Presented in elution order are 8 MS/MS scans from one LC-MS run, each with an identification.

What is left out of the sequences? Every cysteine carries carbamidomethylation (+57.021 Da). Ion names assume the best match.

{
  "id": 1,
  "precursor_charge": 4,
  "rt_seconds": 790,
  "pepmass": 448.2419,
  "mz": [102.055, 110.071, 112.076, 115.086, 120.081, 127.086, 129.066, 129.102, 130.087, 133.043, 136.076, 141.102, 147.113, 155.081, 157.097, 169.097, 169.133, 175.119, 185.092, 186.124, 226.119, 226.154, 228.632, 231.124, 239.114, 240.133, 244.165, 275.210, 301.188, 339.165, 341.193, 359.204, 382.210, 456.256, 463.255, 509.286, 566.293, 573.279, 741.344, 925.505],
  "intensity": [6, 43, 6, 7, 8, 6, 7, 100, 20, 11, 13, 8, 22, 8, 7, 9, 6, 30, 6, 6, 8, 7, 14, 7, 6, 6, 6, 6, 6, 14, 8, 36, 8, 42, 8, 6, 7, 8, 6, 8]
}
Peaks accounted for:
m/z 175.119: y1+
m/z 359.204: y3+
m/z 456.256: y4+
m/z 228.632: y4++
m/z 925.505: b8+
m/z 463.255: b8++
m/z 341.193: y3-H2O+
m/z 509.286: y5-H2O+
m/z 226.119: internal GAP
m/z 339.165: internal PPSG
m/z 110.071: imm. H
Leading candidate: KHTPQHPVPPSGAPPSR - 0.90
PTMs: none; Calculated mass: 1788.9383 Da

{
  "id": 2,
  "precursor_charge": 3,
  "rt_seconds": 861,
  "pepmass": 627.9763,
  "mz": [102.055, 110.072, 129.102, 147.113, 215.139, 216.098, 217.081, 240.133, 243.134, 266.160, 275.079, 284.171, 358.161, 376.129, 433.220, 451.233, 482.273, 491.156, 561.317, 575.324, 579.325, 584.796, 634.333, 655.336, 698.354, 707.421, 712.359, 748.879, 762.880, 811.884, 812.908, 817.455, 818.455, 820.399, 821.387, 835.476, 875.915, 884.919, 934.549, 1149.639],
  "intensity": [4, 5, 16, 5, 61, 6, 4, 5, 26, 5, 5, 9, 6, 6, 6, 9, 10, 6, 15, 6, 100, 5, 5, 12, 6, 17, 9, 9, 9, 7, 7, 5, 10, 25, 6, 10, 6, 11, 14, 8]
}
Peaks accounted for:
m/z 147.113: y1+
m/z 284.171: y2+
m/z 482.273: y4+
m/z 579.325: y5+
m/z 707.421: y6+
m/z 835.476: y7+
m/z 934.549: y8+
m/z 1149.639: y10+
m/z 575.324: y10++
m/z 655.336: y11++
m/z 712.359: y12++
m/z 762.880: y13++
m/z 820.399: y14++
m/z 884.919: y15++
m/z 243.134: b2+
m/z 358.161: b3+
m/z 129.102: y1-H2O+
m/z 266.160: y2-H2O+
m/z 561.317: y5-H2O+
m/z 818.455: y7-NH3+
m/z 811.884: y14-NH3++
m/z 875.915: y15-H2O++
m/z 215.139: a2+
m/z 216.098: internal TN
m/z 217.081: internal DT
m/z 275.079: internal NC
m/z 376.129: internal TNC
m/z 433.220: internal PPTH
m/z 491.156: internal DTNC
m/z 102.055: imm. E
m/z 110.072: imm. H
Leading candidate: LEDTNCSQVQKPPTHK - 0.99
PTMs: only the fixed ones; Calculated mass: 1880.9051 Da

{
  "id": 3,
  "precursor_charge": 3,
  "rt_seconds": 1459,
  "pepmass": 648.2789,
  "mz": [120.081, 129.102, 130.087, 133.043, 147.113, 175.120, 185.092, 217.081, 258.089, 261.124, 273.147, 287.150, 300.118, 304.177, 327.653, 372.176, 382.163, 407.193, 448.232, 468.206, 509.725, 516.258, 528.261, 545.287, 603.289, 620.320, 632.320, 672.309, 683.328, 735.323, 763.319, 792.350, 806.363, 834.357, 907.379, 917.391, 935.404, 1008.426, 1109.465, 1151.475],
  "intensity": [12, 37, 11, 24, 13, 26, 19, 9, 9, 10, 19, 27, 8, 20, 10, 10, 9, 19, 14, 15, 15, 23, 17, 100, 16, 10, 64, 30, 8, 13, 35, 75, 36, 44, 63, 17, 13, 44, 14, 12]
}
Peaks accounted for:
m/z 175.120: y1+
m/z 448.232: y3+
m/z 545.287: y4+
m/z 273.147: y4++
m/z 632.320: y5+
m/z 792.350: y6+
m/z 907.379: y7+
m/z 1008.426: y8+
m/z 1109.465: y9+
m/z 304.177: b2+
m/z 516.258: b4+
m/z 603.289: b5+
m/z 763.319: b6+
m/z 382.163: b6++
m/z 834.357: b7+
m/z 935.404: b8+
m/z 468.206: b8++
m/z 1151.475: b10+
m/z 528.261: y4-NH3+
m/z 287.150: b2-NH3+
m/z 917.391: b8-H2O+
m/z 509.725: b9-H2O++
m/z 735.323: a6+
m/z 806.363: a7+
m/z 185.092: internal SP
m/z 217.081: internal TD
m/z 258.089: internal PC
m/z 300.118: internal PDS
m/z 120.081: imm. F
m/z 133.043: imm. C(cam)
Leading candidate: FRPDSCATTDCSPCLR - 0.99
PTMs: only the fixed ones; Calculated mass: 1941.8132 Da

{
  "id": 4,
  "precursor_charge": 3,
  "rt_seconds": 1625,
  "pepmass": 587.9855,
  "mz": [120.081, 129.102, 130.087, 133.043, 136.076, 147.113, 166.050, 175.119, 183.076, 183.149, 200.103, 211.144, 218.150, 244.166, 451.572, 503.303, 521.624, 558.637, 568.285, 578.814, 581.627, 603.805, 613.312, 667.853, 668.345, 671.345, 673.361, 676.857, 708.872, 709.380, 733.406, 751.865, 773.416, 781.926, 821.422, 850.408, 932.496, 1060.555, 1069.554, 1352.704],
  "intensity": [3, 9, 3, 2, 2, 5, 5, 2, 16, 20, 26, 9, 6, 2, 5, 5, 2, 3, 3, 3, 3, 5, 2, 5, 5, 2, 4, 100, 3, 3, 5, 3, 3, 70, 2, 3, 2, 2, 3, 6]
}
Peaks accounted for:
m/z 147.113: y1+
m/z 218.150: y2+
m/z 503.303: y4+
m/z 932.496: y8+
m/z 1069.554: y9+
m/z 1352.704: y12+
m/z 676.857: y12++
m/z 733.406: y13++
m/z 781.926: y14++
m/z 200.103: b2+
m/z 129.102: y1-H2O+
m/z 130.087: y1-NH3+
m/z 667.853: y12-H2O++
m/z 668.345: y12-NH3++
m/z 773.416: y14-NH3++
m/z 183.076: b2-NH3+
m/z 183.149: internal PI-CO
m/z 211.144: internal PI
Leading candidate: AQPIPSVHGRTDWVAK - 0.99
PTMs: none; Calculated mass: 1760.9322 Da

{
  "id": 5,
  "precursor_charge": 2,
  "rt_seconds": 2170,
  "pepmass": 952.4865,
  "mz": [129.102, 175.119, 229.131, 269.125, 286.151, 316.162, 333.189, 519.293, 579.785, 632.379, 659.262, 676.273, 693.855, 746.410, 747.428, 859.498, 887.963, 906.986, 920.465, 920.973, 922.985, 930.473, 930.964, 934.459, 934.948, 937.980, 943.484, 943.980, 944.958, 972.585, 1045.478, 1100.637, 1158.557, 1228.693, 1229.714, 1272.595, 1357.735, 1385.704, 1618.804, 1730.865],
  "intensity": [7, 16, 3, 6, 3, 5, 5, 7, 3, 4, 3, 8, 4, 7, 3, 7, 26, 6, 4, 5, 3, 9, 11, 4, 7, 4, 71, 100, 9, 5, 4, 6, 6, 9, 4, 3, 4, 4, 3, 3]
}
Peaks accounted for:
m/z 175.119: y1+
m/z 333.189: y3+
m/z 519.293: y5+
m/z 632.379: y6+
m/z 746.410: y7+
m/z 859.498: y8+
m/z 972.585: y9+
m/z 1100.637: y10+
m/z 1228.693: y11+
m/z 1357.735: y12+
m/z 1618.804: y14+
m/z 887.963: y15++
m/z 286.151: b2+
m/z 676.273: b5+
m/z 1045.478: b8+
m/z 1158.557: b9+
m/z 579.785: b9++
m/z 1272.595: b10+
m/z 1385.704: b11+
m/z 229.131: y2-NH3+
m/z 316.162: y3-NH3+
m/z 269.125: b2-NH3+
m/z 943.484: p-H2O++
m/z 943.980: p-NH3++
Leading candidate: ERTCEQQLLNLSVSAR - 0.99
PTMs: only the fixed ones; Calculated mass: 1902.9582 Da

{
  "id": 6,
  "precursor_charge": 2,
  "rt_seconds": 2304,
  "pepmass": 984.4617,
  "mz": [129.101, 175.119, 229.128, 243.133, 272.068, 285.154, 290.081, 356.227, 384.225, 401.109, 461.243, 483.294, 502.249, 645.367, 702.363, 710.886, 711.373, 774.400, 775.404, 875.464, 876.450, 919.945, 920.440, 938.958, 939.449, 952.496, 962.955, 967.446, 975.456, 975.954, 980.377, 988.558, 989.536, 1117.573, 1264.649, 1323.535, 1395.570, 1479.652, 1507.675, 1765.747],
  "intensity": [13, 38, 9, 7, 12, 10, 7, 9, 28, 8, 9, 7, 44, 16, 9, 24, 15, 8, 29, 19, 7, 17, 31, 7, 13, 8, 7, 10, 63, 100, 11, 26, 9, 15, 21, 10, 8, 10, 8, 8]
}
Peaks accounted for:
m/z 175.119: y1+
m/z 461.243: y4+
m/z 645.367: y6+
m/z 774.400: y7+
m/z 875.464: y8+
m/z 988.558: y9+
m/z 1117.573: y10+
m/z 1264.649: y11+
m/z 710.886: y12++
m/z 775.404: y13++
m/z 919.945: y15++
m/z 290.081: b2+
m/z 980.377: b7+
m/z 1323.535: b10+
m/z 1507.675: b12+
m/z 229.128: y2-NH3+
m/z 702.363: y12-NH3++
m/z 272.068: b2-H2O+
m/z 401.109: b3-H2O+
m/z 975.456: p-H2O++
m/z 975.954: p-NH3++
m/z 243.133: internal EL
m/z 920.440: y15++ isotope
Leading candidate: ECEERFELTEALSQAR - 0.99
PTMs: only the fixed ones; Calculated mass: 1966.9055 Da

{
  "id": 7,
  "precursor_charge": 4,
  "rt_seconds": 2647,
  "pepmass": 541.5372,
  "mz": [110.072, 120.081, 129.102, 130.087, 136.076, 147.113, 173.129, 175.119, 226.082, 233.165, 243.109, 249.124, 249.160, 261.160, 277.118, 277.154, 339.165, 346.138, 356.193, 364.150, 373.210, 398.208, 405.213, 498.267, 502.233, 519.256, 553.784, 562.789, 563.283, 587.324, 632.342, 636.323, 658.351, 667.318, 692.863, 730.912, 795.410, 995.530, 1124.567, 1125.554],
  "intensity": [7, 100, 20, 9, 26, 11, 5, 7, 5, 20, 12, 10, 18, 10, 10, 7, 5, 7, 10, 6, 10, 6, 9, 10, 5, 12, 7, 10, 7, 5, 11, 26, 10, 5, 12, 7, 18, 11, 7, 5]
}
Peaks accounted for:
m/z 147.113: y1+
m/z 373.210: y3+
m/z 658.351: y5+
m/z 795.410: y6+
m/z 398.208: y6++
m/z 995.530: y8+
m/z 498.267: y8++
m/z 1124.567: y9+
m/z 562.789: y9++
m/z 636.323: y10++
m/z 692.863: y11++
m/z 277.154: b2+
m/z 405.213: b3+
m/z 519.256: b4+
m/z 632.342: b5+
m/z 129.102: y1-H2O+
m/z 130.087: y1-NH3+
m/z 553.784: y9-H2O++
m/z 502.233: b4-NH3+
m/z 249.160: a2+
m/z 233.165: internal LF-CO
m/z 243.109: internal QN
m/z 249.124: internal FE-CO
m/z 261.160: internal LF
m/z 277.118: internal FE
m/z 346.138: internal FES-H2O
m/z 356.193: internal IQN
m/z 364.150: internal FES
m/z 110.072: imm. H
m/z 120.081: imm. F
m/z 136.076: imm. Y
Leading candidate: YIQNLFIFESIHREPEK - 0.99
PTMs: none; Calculated mass: 2162.1160 Da

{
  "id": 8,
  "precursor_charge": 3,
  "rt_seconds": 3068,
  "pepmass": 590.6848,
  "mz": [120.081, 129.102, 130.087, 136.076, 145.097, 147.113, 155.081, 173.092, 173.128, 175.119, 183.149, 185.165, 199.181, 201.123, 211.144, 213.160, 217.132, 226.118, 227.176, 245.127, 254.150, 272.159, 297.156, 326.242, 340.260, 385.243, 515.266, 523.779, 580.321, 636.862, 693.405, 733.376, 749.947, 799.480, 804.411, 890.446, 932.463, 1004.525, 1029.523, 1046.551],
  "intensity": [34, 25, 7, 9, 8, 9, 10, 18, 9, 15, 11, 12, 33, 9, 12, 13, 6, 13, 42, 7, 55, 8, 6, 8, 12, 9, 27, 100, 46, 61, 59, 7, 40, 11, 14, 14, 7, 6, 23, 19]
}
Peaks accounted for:
m/z 175.119: y1+
m/z 1046.551: y9+
m/z 523.779: y9++
m/z 580.321: y10++
m/z 636.862: y11++
m/z 693.405: y12++
m/z 749.947: y13++
m/z 799.480: y14++
m/z 173.092: b2+
m/z 272.159: b3+
m/z 385.243: b4+
m/z 733.376: y6-NH3+
m/z 804.411: y7-NH3+
m/z 932.463: y8-NH3+
m/z 1029.523: y9-NH3+
m/z 515.266: y9-NH3++
m/z 155.081: b2-H2O+
m/z 254.150: b3-H2O+
m/z 145.097: a2+
m/z 173.128: internal TV-CO
m/z 183.149: internal LP-CO
m/z 185.165: internal VL-CO
m/z 199.181: internal LL-CO
m/z 201.123: internal TV
m/z 211.144: internal LP
m/z 213.160: internal VL
m/z 226.118: internal PQ
m/z 227.176: internal LL
m/z 297.156: internal PQA
m/z 326.242: internal VLL
m/z 340.260: internal LLL
m/z 120.081: imm. F
Leading candidate: ATVLLLLPQAFSRQGR - 0.90
PTMs: none; Calculated mass: 1769.0312 Da

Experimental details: Sample details: run type: standard. Fragmentation type: HCD. The sample consists of synthetic peptides.